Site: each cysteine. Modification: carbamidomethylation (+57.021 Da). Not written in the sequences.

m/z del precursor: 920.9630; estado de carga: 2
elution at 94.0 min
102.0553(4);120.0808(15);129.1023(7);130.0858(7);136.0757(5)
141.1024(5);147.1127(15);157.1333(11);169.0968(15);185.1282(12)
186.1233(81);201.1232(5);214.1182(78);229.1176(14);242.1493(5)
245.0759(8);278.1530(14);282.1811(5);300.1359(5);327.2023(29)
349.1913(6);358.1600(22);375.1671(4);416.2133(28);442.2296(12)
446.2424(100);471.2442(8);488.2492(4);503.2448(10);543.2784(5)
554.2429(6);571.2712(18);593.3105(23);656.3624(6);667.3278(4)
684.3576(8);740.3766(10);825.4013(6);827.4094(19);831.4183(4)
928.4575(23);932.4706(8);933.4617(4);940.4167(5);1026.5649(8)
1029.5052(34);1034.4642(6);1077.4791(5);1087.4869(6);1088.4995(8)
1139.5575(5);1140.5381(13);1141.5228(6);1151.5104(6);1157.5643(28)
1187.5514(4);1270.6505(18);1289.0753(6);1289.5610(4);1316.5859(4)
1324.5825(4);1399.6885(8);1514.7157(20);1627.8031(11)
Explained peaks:
| m/z | ion |
|---|---|
| 147.11 | y1 |
| 278.15 | y2 |
| 349.19 | y3 |
| 446.24 | y4 |
| 593.31 | y5 |
| 740.38 | y6 |
| 827.41 | y7 |
| 928.46 | y8 |
| 1029.51 | y9 |
| 1157.56 | y10 |
| 1270.65 | y11 |
| 1399.69 | y12 |
| 1514.72 | y13 |
| 1627.80 | y14 |
| 214.12 | b2 |
| 327.20 | b3 |
| 442.23 | b4 |
| 571.27 | b5 |
| 684.36 | b6 |
| 129.10 | y1-H2O |
| 130.09 | y1-NH3 |
| 1139.56 | y10-H2O |
| 1140.54 | y10-NH3 |
| 554.24 | b5-NH3 |
| 667.33 | b6-NH3 |
| 186.12 | a2 |
| 543.28 | a5 |
| 656.36 | a6 |
| 141.10 | int. PA-CO |
| 169.10 | int. PA |
| 201.12 | int. LD-CO |
| 229.12 | int. LD |
| 242.15 | int. LQ |
| 245.08 | int. DE |
| 300.14 | int. PAM |
| 358.16 | int. LDE |
| 471.24 | int. LDEL |
| 102.06 | Imm-E |
| 120.08 | Imm-F |
Assignment: NVLDELQTTSFFPAMK
Estimated confidence: 0.99
Molecular formula: C83H129N19O26S | Calculated monoisotopic mass: 1839.9077 Da | Share of listed intensity explained: 80% | Cleavages seen: 14 of 15 | Taxon: Marchantia polymorpha | Residues the ladder does not order: N1-V2

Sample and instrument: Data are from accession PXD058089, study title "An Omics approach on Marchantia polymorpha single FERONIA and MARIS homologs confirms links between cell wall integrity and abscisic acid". The analysed material came from Marchantia polymorpha. The sample: run type: fraction series; material: thallus with rhizoids; pooled conditions: Tak-1, Tak-2, Mpfer-1, Mpmri-1; extract: strong cation exchange fractionation; fraction: SCX fraction 7. The proteins underwent trypsin digestion. Data were collected with HCD fragmentation on Q Exactive Plus.